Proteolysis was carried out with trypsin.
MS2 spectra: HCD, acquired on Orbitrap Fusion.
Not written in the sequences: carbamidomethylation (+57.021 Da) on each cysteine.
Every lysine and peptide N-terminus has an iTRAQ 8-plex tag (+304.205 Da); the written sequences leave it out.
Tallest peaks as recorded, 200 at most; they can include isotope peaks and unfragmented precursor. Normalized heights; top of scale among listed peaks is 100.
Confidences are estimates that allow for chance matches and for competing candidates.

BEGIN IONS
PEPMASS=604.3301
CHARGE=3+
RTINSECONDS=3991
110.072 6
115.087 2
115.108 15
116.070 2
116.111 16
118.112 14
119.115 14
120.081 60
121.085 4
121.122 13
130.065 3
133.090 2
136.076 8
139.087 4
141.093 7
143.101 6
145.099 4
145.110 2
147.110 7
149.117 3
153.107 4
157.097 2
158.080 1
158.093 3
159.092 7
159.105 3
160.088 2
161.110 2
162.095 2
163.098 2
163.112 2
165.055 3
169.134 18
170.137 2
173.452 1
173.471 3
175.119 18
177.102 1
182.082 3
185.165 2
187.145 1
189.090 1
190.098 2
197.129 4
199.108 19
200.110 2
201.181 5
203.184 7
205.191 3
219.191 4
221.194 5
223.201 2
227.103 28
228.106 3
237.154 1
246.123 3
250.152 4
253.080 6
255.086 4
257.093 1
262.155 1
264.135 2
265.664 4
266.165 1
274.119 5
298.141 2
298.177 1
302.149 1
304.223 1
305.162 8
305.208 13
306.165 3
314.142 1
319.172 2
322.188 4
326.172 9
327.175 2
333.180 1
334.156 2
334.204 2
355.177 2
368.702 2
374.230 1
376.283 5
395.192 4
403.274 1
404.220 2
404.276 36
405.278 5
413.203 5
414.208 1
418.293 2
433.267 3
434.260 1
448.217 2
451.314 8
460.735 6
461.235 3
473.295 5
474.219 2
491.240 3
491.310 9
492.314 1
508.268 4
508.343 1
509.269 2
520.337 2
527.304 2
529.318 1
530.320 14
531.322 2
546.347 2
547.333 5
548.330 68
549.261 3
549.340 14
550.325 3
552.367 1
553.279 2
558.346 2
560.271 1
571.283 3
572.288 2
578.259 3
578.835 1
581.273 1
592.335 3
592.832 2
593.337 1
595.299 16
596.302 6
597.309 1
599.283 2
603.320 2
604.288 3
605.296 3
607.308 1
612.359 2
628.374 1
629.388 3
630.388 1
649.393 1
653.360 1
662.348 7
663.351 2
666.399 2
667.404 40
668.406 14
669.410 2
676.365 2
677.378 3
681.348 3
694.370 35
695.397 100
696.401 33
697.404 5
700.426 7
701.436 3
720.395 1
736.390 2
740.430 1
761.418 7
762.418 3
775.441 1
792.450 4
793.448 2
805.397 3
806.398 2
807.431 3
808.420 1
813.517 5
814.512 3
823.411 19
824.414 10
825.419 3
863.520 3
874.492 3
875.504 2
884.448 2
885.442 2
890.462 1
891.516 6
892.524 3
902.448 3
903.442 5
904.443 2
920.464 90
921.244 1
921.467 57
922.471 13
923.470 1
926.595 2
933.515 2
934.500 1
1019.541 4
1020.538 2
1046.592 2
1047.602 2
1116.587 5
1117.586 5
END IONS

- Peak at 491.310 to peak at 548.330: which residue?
  The interval measures 57.020 and matches glycine (G), residue mass 57.021.

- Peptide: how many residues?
  Its length is 13 residues.

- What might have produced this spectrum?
  VSGFPVPEVSWFR
Estimated confidence: 99%

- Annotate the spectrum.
  115.108	reporter ion
116.111	reporter ion
118.112	reporter ion
119.115	reporter ion
121.122	reporter ion
158.093	y1-NH3+
159.092	immonium W
169.134	int PV-CO
170.137	int PV-CO iso1
175.119	y1+
197.129	int PV
199.108	int PE-CO
200.110	int PE-CO iso1
227.103	int PE
228.106	int PE iso1
246.123	y3-NH3++
274.119	int SW
302.149	int GFP
305.162	y2-NH3+
306.165	y2-NH3+ iso1
322.188	y2+
326.172	int VPE
327.175	int VPE iso1
334.156	int WF
376.283	a1+
404.276	b1+
405.278	b1+ iso1
413.203	int PEVS
414.208	int PEVS iso1
460.735	y7++
461.235	y7++ iso1
473.295	b2-H2O+
491.240	y3-NH3+
491.310	b2+
492.314	b2+ iso1
508.268	y3+
509.269	y3+ iso1
520.337	a3+
530.320	b3-H2O+
531.322	b3-H2O+ iso1
548.330	b3+
595.299	y4+
596.302	y4+ iso1
597.309	y4+ iso2
599.283	int PEVSW
667.404	a4+
668.406	a4+ iso1
669.410	a4+ iso2
676.365	y5-H2O+
694.370	y5+
695.397	b4+
696.401	b4+ iso1
697.404	b4+ iso2
792.450	b5+
793.448	b5+ iso1
805.397	y6-H2O+
806.398	y6-H2O+ iso1
823.411	y6+
824.414	y6+ iso1
825.419	y6+ iso2
891.516	b6+
892.524	b6+ iso1
902.448	y7-H2O+
903.442	y7-NH3+
904.443	y7-NH3+ iso1
920.464	y7+
921.467	y7+ iso1
922.471	y7+ iso2
923.470	y7+ iso3
1019.541	y8+
1020.538	y8+ iso1
1116.587	y9+
1117.586	y9+ iso1

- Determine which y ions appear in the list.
  y1, y2, y3, y4, y5, y6, y7, y8 and y9.

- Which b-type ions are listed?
  b1, b2, b3, b4, b5 and b6.